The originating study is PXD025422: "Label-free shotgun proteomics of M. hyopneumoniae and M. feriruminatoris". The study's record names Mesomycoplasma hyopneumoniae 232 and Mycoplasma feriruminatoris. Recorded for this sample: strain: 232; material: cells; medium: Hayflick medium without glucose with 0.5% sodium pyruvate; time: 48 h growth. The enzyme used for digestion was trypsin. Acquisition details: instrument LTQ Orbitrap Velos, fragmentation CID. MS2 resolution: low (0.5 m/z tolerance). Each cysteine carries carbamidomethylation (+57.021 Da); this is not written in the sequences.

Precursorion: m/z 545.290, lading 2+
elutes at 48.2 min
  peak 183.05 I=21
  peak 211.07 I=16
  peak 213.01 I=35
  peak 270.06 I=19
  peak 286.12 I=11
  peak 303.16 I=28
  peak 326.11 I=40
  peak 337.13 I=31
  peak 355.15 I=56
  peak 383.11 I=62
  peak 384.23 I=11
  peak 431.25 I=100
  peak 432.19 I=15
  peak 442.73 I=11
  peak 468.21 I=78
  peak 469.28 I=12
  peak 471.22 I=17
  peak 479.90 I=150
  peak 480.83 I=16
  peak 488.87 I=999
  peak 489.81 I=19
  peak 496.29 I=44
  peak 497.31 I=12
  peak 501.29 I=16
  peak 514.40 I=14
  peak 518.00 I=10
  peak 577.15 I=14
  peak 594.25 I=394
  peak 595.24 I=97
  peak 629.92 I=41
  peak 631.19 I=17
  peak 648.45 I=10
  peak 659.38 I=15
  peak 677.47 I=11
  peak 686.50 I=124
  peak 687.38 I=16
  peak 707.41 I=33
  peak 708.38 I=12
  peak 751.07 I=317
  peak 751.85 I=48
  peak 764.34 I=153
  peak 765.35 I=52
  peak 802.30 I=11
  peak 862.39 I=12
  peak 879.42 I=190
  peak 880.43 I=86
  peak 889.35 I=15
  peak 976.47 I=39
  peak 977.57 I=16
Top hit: LPDGIYQQR [0.99]
Mods: none; Chemical formula: C48H76N14O15; Calculated mass: 1088.5615 Da; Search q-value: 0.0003; Source protein: Solute-binding protein family 5 domain-containing protein (mhp164, Q601N8); Precursor neutral mass: 1088.565 Da; Order not shown by the fragments: Q8-R9
Interpreted peaks:
- 488.87: y8(2+)
- 594.25: y4
- 879.42: y7
- 764.34: y6
- 479.90: y8-18(2+)
- 431.25: y3
- 595.24: y4+i
- 880.43: y7+i
- 468.21: a5
- 383.11: b4
- 355.15: a4
- 765.35: y6+i
- 496.29: b5
- 326.11: b3
- 976.47: y8
- 707.41: y5
- 303.16: y2
- 183.05: a2
- 977.57: y8+i
- 432.19: y3+i
- 708.38: y5+i
- 497.31: b5+i
- 384.23: b4+i